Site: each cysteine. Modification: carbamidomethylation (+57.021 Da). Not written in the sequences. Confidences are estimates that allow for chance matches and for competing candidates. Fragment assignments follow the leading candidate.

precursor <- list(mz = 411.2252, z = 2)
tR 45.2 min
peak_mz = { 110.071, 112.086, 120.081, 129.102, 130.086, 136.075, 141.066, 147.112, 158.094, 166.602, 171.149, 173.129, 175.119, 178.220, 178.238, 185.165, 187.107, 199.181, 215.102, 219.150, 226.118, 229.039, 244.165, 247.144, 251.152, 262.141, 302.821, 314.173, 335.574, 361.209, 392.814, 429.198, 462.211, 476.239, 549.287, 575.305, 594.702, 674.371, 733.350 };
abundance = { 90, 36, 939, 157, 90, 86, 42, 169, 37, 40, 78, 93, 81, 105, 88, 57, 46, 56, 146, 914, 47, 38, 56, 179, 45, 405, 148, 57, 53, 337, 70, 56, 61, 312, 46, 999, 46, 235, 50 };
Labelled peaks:
- y1 +K, 147.112
- y2 +D, 262.141
- y3 +V, 361.209
- y4 +D, 476.239
- y5 +V, 575.305
- y6 +V, 674.371
- b2 +FV, 247.144
- y1-H2O, 129.102
- y1-NH3, 130.086
- a2, 219.150
- int. VD-CO, 187.107
- int. VD, 215.102
- int. VVD, 314.173
- int. VDVD, 429.198
- imm F, 120.081
Suggested sequence: FVVDVDK (prob. 99%)
Mods: none | Formula: C38H60N8O12 | Precursor mass error: +3.4 ppm | Bonds covered: 6 of 6 | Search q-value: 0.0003 | Neutral mass: 820.436 Da

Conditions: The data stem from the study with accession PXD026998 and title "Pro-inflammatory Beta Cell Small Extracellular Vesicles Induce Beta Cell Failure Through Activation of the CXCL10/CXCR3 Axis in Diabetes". Sample: Mus musculus. The sample: strain: MIN6; material: small extracellular vesicles from beta cells; treatment: pro-inflammatory cytokines. The protein sample was treated with trypsin for digestion. Fragment spectra were generated by HCD and measured on Orbitrap Fusion Lumos.